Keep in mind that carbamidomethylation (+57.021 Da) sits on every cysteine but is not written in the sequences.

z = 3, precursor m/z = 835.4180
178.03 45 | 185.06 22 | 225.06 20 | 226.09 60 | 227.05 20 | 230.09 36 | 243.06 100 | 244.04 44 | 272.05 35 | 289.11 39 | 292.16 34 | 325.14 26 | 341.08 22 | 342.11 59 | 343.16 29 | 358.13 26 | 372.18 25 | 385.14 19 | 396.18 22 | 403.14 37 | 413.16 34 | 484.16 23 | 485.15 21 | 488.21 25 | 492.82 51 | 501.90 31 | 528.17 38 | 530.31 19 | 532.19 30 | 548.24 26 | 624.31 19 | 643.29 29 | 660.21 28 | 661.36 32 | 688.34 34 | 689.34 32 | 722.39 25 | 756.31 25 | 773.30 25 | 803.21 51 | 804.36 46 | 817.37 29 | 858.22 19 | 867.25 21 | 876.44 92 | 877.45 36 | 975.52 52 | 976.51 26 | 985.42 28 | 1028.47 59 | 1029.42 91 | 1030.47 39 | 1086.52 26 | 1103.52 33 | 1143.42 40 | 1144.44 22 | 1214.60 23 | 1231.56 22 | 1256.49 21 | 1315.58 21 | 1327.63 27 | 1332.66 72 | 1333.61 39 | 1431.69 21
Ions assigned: 292.16 y2, 548.24 y4, 661.36 y5, 876.44 y7, 975.52 y8, 488.21 y8^2, 1103.52 y9, 1231.56 y10, 1332.66 y11, 1431.69 y12, 289.11 b2, 403.14 b3, 532.19 b4, 660.21 b5, 773.30 b6, 530.31 y4-H2O, 1086.52 y9-NH3, 1214.60 y10-NH3, 272.05 b2-NH3, 385.14 b3-H2O, 985.42 b8-NH3, 1256.49 b11-NH3, 501.90 y13^3 or b8^2, 643.29 y5-H2O or b5-NH3, 756.31 b6-NH3 or b13-H2O^2, 877.45 y7+i, 976.51 y8+i, 1333.61 y11+i
Interpretation: CQNEQLQTAVTQQVSQIQQHK[Label:13C(6)15N(2)] 0.99
Theoretical neutral mass: 2503.2329 Da; From protein: General vesicular transport factor p115 (USO1, O60763); Species: Homo sapiens

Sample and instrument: Taxon: Homo sapiens. Mass spectrometer: Orbitrap Fusion. Fragment m/z values are accurate only to about 0.5.